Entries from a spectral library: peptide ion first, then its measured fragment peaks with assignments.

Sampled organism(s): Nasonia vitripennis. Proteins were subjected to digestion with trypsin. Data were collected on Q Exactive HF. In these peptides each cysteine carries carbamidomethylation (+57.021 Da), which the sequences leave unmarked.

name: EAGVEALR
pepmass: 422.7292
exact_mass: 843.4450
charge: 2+
mz: [69.071, 70.066, 72.081, 74.061, 84.045, 84.081, 86.097, 88.040, 102.055, 104.053, 110.071, 112.087, 120.081, 129.102, 130.065, 130.086, 131.118, 133.043, 136.076, 143.118, 147.112, 155.081, 157.097, 157.133, 173.092, 173.128, 175.119, 178.064, 183.076, 183.112, 186.124, 187.144, 197.128, 199.143, 200.139, 201.086, 201.122, 203.121, 215.138, 228.133, 231.116, 249.159, 268.165, 275.207, 288.203, 311.171, 339.167, 359.240, 365.731, 390.234, 412.728, 416.296, 418.201, 468.246, 469.219, 470.277, 488.281, 503.325, 513.271, 517.270, 568.786, 601.385, 616.318, 644.376]
I: [3, 9, 27, 6, 7, 21, 100, 3, 12, 3, 10, 3, 11, 51, 12, 6, 3, 5, 18, 3, 12, 10, 3, 3, 12, 4, 19, 4, 11, 3, 8, 4, 3, 4, 4, 6, 3, 8, 5, 10, 4, 4, 3, 9, 4, 12, 4, 11, 4, 5, 3, 3, 3, 4, 5, 5, 30, 9, 4, 4, 4, 6, 4, 7]
annotation: [null, null, "imm. V", null, "imm. E-H2O", null, "imm. L/I", null, "a1+", null, null, "imm. R-NH3", null, "int. GV-CO", null, null, null, null, null, null, null, null, "int. GV", null, "a2+", null, "y1+", null, "b2-H2O+", null, null, null, null, null, null, "b2+", null, null, null, "int. AGV", null, null, null, null, "y2+", null, "b4-H2O+", "y3+", null, null, null, null, null, null, null, "y4-H2O+", "y4+", null, null, null, null, null, null, "y6+"]
How sure: firm, 99%

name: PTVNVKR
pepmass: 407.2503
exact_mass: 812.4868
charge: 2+
mz: [60.045, 70.066, 72.081, 74.061, 84.045, 84.081, 86.097, 102.055, 110.071, 120.081, 129.102, 130.086, 136.076, 142.123, 147.113, 158.060, 159.091, 171.113, 175.119, 181.098, 187.144, 197.129, 197.613, 199.107, 204.115, 215.139, 221.058, 240.135, 244.165, 261.125, 261.156, 266.124, 267.116, 274.185, 280.165, 285.129, 288.665, 303.214, 308.201, 323.146, 358.725, 363.719, 369.227, 375.690, 398.212, 398.736, 399.717, 402.283, 419.226, 422.214, 452.227, 485.247, 501.317, 513.313, 516.326, 520.275, 552.242, 553.262, 569.250, 571.283, 598.332, 615.394, 699.379, 716.441]
I: [7, 80, 31, 11, 6, 43, 100, 7, 16, 7, 74, 9, 3, 3, 19, 3, 14, 18, 27, 12, 28, 11, 9, 18, 3, 16, 3, 7, 10, 3, 8, 7, 4, 3, 7, 4, 7, 4, 3, 4, 8, 4, 3, 21, 4, 7, 3, 3, 8, 28, 3, 12, 13, 3, 14, 4, 13, 3, 3, 3, 12, 23, 4, 9]
annotation: [null, "imm. P", "imm. V", "imm. T", null, "imm. K-NH3", null, null, null, null, null, null, null, null, null, null, null, "a2+", "y1+", "b2-H2O+", null, null, null, "b2+", null, null, null, null, null, null, null, null, null, null, "b3-H2O+", null, null, "y2+", "y5++", null, "y6++", null, null, null, null, "prec-NH3++", null, "y3+", null, null, null, null, null, null, "y4+", null, null, null, null, null, null, "y5+", null, "y6+"]
How sure: firm, 99%

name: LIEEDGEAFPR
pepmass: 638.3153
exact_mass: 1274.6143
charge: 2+
mz: [101.071, 102.055, 110.071, 120.081, 129.102, 130.086, 136.075, 147.113, 159.112, 175.119, 185.164, 187.070, 199.180, 215.138, 227.175, 230.129, 231.116, 241.081, 243.133, 246.155, 246.180, 248.138, 249.159, 255.144, 272.171, 276.133, 356.106, 356.216, 387.165, 419.239, 459.734, 460.311, 490.275, 492.276, 523.762, 564.313, 588.369, 595.765, 619.320, 629.843, 635.297, 660.288, 669.284, 676.339, 704.820, 734.365, 744.461, 791.364, 847.454, 851.417, 873.501, 900.417, 902.406, 920.410, 982.443, 984.524, 1001.552, 1015.529, 1031.440, 1046.521, 1049.453, 1145.503, 1162.533, 1163.504]
I: [11, 4, 8, 11, 27, 7, 28, 14, 4, 9, 4, 2, 100, 6, 36, 4, 9, 7, 5, 3, 7, 8, 6, 4, 19, 4, 4, 5, 8, 10, 2, 2, 19, 4, 2, 2, 6, 4, 4, 16, 8, 2, 3, 29, 3, 4, 12, 21, 2, 2, 10, 2, 4, 28, 4, 5, 5, 4, 11, 4, 78, 2, 4, 4]
annotation: [null, "imm. E", null, "imm. F", null, null, null, null, null, "y1+", null, "int. GE", "a2+", "int. IE-CO", "b2+", null, null, null, "int. IE", null, null, null, null, "y2-NH3+", "y2+", null, null, "b3+", null, "y3+", null, null, "y4+", null, null, null, null, null, "y5+", null, null, null, null, "y6+", null, null, null, "y7+", null, null, null, null, "y8-H2O+", "y8+", null, null, null, null, "y9-H2O+", null, "y9+", "y10-NH3+", "y10+", null]
How sure: firm, 99%

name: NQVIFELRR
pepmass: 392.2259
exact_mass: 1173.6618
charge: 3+
mz: [84.045, 84.081, 86.097, 87.056, 102.055, 110.071, 120.081, 129.102, 130.086, 132.076, 136.075, 143.117, 147.112, 149.023, 157.133, 167.033, 169.133, 171.112, 173.128, 175.118, 185.092, 185.164, 197.128, 201.123, 209.055, 213.159, 215.138, 219.149, 222.655, 226.081, 233.163, 243.107, 246.179, 247.143, 263.103, 266.113, 271.176, 275.207, 280.128, 287.177, 294.181, 308.123, 329.528, 335.531, 345.224, 360.710, 380.547, 388.290, 417.252, 444.293, 454.266, 466.786, 470.794, 471.775, 502.792, 522.302, 531.826, 538.299, 541.345, 672.305, 703.387, 720.409, 775.411, 907.525]
I: [8, 20, 96, 13, 6, 7, 32, 50, 15, 14, 14, 60, 52, 100, 12, 21, 11, 12, 17, 26, 8, 16, 13, 5, 5, 5, 26, 17, 18, 10, 5, 9, 6, 6, 8, 8, 50, 5, 6, 6, 5, 5, 6, 11, 18, 42, 9, 6, 72, 10, 5, 40, 6, 7, 22, 10, 5, 7, 34, 23, 7, 5, 5, 5]
annotation: ["imm. E-H2O", null, "imm. L/I", "a1+", "imm. E", null, "imm. F", null, null, null, null, null, null, null, null, null, null, null, null, "y1+", null, null, null, null, null, null, null, null, "y3++", "b2-NH3+", null, "b2+", null, null, null, null, null, null, null, "y4++", null, null, null, null, null, "y5++", null, null, "y6++", null, null, "y7++", null, null, null, "y8-NH3++", null, null, null, null, "y5-NH3+", "y5+", null, null]
How sure: good, 90%